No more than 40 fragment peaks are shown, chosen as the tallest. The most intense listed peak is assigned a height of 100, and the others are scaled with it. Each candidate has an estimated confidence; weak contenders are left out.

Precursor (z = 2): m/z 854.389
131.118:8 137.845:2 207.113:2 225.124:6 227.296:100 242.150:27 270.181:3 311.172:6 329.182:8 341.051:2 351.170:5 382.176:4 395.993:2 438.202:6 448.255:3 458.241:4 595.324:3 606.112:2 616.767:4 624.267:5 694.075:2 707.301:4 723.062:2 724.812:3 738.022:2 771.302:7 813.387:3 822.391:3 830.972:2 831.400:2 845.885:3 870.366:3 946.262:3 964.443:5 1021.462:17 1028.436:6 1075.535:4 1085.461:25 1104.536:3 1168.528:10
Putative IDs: {"LQSFFGGTVM[Oxidation]GESGM[Oxidation]K": "near certain, 99%"}
Modified residues: oxidation on M10 and oxidation on M15
Monoisotopic mass: 1706.7644 Da
Explained intensity: 50%
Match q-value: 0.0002
From protein: Integrin alpha-3 (ITGA3, P26006)
Protein's organism: Homo sapiens
Neutral mass: 1706.763 Da
Order not fixed by the main ion series: L1-Q2, G7-T8, G11-E12, G14-K16
Ion assignments: 351.170 y3, 438.202 y4, 624.267 y6, 771.302 y7, 870.366 y8, 1028.436 y10, 1085.461 y11, 616.767 y12++, 242.150 b2, 329.182 b3, 707.301 y7-CH4SO, 964.443 y10-CH4SO, 1021.462 y11-CH4SO, 1168.528 y12-CH4SO, 724.812 y14-H2O++, 225.124 b2-NH3, 311.172 b3-H2O, 458.241 b4-H2O, 822.391 precursor-CH4SO++, 382.176 internal-SFF

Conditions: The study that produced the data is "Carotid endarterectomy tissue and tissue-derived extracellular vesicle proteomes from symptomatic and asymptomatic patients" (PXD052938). Biological source: Homo sapiens. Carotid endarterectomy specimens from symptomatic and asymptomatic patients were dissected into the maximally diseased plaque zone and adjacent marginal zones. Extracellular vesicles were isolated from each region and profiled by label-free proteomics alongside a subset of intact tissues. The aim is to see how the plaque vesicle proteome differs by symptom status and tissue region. Enzymatic digestion was performed using trypsin. Peptides were fragmented with HCD and the spectra were recorded on Orbitrap Exploris 480.